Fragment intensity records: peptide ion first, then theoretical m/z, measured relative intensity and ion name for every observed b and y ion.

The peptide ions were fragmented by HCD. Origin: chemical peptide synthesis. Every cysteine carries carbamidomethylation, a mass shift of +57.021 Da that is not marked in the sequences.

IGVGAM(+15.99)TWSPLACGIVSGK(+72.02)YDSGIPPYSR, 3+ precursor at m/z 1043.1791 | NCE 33
(171.113 1) [b2]
(175.119 7) [y1]
(262.151 5) [y2]
(270.181 2) [b3]
(310.164 3) [y5(2+)]
(327.203 1) [b4]
(398.240 1) [b5]
(522.267 6) [y4]
(619.320 100) [y5]
(732.404 2) [y6]
(789.425 4) [y7]
(876.457 8) [y8]
(991.484 8) [y9]
(999.983 5) [y18(2+)]
(1154.548 8) [y10]
(1354.664 2) [y11]
(1411.685 6) [y12]
(1498.717 8) [y13]
(1597.786 3) [y14]

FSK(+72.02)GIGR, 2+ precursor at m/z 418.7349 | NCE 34
(175.119 38) [y1]
(235.108 10) [b2]
(331.679 1) [b6(2+)]
(345.224 1) [y3]
(402.246 21) [y4]
(602.362 92) [y5]
(662.351 4) [b6]
(689.394 100) [y6]

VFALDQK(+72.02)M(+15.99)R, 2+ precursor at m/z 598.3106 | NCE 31
(175.119 43) [y1]
(247.144 100) [b2]
(318.181 62) [b3]
(322.154 10) [y2]
(325.668 1) [y4(2+)]
(383.182 7) [y5(2+)]
(439.724 8) [y6(2+)]
(475.242 11) [y7(2+)]
(522.270 15) [y3]
(546.292 4) [b5]
(548.776 4) [y8(2+)]
(650.329 25) [y4]
(674.351 6) [b6]
(765.356 53) [y5]
(874.467 1) [b7]
(878.440 40) [y6]
(949.477 51) [y7]
(1096.546 12) [y8]

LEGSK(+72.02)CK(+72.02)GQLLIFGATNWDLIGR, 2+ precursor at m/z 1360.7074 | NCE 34
(175.119 46) [y1]
(232.140 49) [y2]
(345.224 17) [y3]
(458.309 36) [y4]
(573.336 21) [y5]
(1102.564 63) [y10]
(1132.057 31) [b19(2+)]
(1249.632 100) [y11]
(1362.716 38) [y12]
(1475.801 36) [y13]
(1588.885 18) [y14]
(1773.965 19) [y16]

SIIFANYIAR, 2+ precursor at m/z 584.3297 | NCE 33
(175.119 13) [y1]
(201.123 48) [b2]
(246.156 5) [y2]
(314.207 13) [b3]
(359.240 5) [y3]
(427.730 1) [y7(2+)]
(461.276 1) [b4]
(522.303 7) [y4]
(636.346 22) [y5]
(707.383 68) [y6]
(854.452 100) [y7]
(967.536 58) [y8]

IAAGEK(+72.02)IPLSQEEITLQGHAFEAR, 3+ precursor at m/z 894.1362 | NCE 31
(175.119 22) [y1]
(185.128 27) [b2]
(246.156 11) [y2]
(256.166 5) [b3]
(313.187 3) [b4]
(375.199 7) [y3]
(442.230 4) [b5]
(458.225 21) [y8(2+)]
(514.767 4) [y9(2+)]
(522.267 5) [y4]
(593.304 9) [y5]
(642.346 19) [b6]
(655.354 3) [b12(2+)]
(686.354 6) [y12(2+)]
(730.363 3) [y6]
(750.876 2) [y13(2+)]
(755.430 5) [b7]
(787.385 16) [y7]
(858.421 23) [y15(2+)]
(914.963 8) [y16(2+)]
(915.443 13) [y8]
(963.489 100) [y17(2+)]
(1020.031 17) [y18(2+)]
(1028.527 12) [y9]
(1129.575 22) [y10]
(1242.659 17) [y11]
(1371.702 10) [y12]
(1500.744 2) [y13]
(1628.803 3) [y14]
(1715.835 3) [y15]

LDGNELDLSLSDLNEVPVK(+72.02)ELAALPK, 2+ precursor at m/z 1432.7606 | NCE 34
(147.113 14) [y1]
(244.166 57) [y2]
(529.225 38) [b5]
(1137.688 100) [y10]

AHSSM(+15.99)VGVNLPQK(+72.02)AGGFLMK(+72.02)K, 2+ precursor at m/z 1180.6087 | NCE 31
(147.113 5) [y1]
(209.103 100) [b2]
(296.135 39) [b3]
(347.229 58) [y2]
(383.167 20) [b4]
(478.269 41) [y3]
(530.203 42) [b5]
(591.353 30) [y4]
(629.271 57) [b6]
(686.293 28) [b7]
(719.361 3) [b13(2+)]
(731.410 9) [y12(2+)]
(738.422 7) [y5]
(785.361 76) [b8]
(795.443 8) [y6]
(852.465 47) [y7]
(866.477 5) [y15(2+)]
(885.436 2) [b17(2+)]
(899.404 15) [b9]
(923.502 30) [y8]
(941.978 3) [b18(2+)]
(989.529 12) [y17(2+)]
(1012.488 71) [b10]
(1109.541 1) [b11]
(1123.618 9) [y9]
(1145.090 4) [y20(2+)]
(1237.599 7) [b12]
(1348.729 96) [y11]
(1437.715 6) [b13]
(1461.813 3) [y12]
(1575.856 31) [y13]
(1731.946 12) [y15]
(1831.015 5) [y16]

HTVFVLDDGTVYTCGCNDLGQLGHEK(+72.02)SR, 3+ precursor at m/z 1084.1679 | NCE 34
(175.119 37) [y1]
(239.114 100) [b2]
(262.151 25) [y2]
(338.182 21) [b3]
(462.267 29) [y3]
(485.251 33) [b4]
(584.319 38) [b5]
(591.310 39) [y4]
(697.403 17) [b6]
(728.369 24) [y5]
(785.390 72) [y6]
(898.474 56) [y7]
(984.479 13) [b9]
(1083.554 89) [y9]
(1085.526 29) [b10]
(1184.595 15) [b11]
(1196.638 46) [y10]
(1311.665 17) [y11]

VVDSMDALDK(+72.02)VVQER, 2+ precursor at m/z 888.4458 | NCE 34
(175.119 56) [y1]
(199.144 44) [b2]
(304.162 23) [y2]
(314.171 27) [b3]
(401.203 15) [b4]
(432.220 57) [y3]
(531.289 64) [y4]
(630.357 39) [y5]
(647.271 6) [b6]
(718.308 5) [b7]
(830.473 79) [y6]
(831.392 29) [b8]
(945.500 98) [y7]
(1058.584 70) [y8]
(1129.621 71) [y9]
(1146.535 5) [b10]
(1244.648 100) [y10]
(1375.689 30) [y11]
(1462.721 33) [y12]
(1577.748 56) [y13]

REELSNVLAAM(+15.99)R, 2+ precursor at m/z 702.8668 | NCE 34
(175.119 100) [y1]
(286.151 7) [b2]
(414.714 17) [b7(2+)]
(415.194 33) [b3]
(464.229 9) [y4]
(471.256 14) [b8(2+)]
(506.775 8) [b9(2+)]
(729.353 23) [b6]
(828.421 35) [b7]
(941.505 36) [b8]
(990.540 14) [y9]
(1012.542 33) [b9]
(1083.579 36) [b10]
(1230.615 8) [b11]
(1248.625 8) [y11]